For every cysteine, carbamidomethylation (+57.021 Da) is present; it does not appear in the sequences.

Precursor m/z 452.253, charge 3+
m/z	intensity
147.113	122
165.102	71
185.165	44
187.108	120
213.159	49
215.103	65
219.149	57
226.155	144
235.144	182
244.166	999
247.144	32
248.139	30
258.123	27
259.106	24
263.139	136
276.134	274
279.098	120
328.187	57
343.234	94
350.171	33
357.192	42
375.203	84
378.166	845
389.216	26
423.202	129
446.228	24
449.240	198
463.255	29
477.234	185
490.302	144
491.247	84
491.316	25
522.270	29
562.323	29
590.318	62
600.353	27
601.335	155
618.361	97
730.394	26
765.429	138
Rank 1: VYDVIFQFVPK
Estimated probability: 0.99
Chemical formula: C68H99N13O16
Theoretical neutral mass: 1353.7333 Da
Explained intensity: 94%
Precursor neutral mass: 1353.737 Da
Order taken from the database: V1-Y2
Explained peaks: y1 (147.113), int VI-CO (185.165), int DV-CO (187.108), int VI (213.159), int DV (215.103), int FV-CO (219.149), y2-H2O (226.155), a2 (235.144), y2 (244.166), int FV (247.144), int FQ-CO (248.139), b2 (263.139), int FQ (276.134), int YD (279.098), int DVI (328.187), y3 (343.234), a3 (350.171), int QFV (375.203), b3 (378.166), int IFQ (389.216), int FQF (423.202), a4 (449.240), b4 (477.234), y4 (490.302), int YDVI (491.247), int FQFV (522.270), a5 (562.323), b5 (590.318), y5-NH3 (601.335), y5 (618.361), y6 (765.429)

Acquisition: Sample source (organism): Arabidopsis thaliana. Sample conditions: strain: Columbia-0; material: germinating seeds; genotype: wild type; extract: total protein, chloroform/methanol precipitation, tryptic digest. Proteolytic enzyme: trypsin. The spectra come from Q Exactive HF, and fragmentation was by HCD.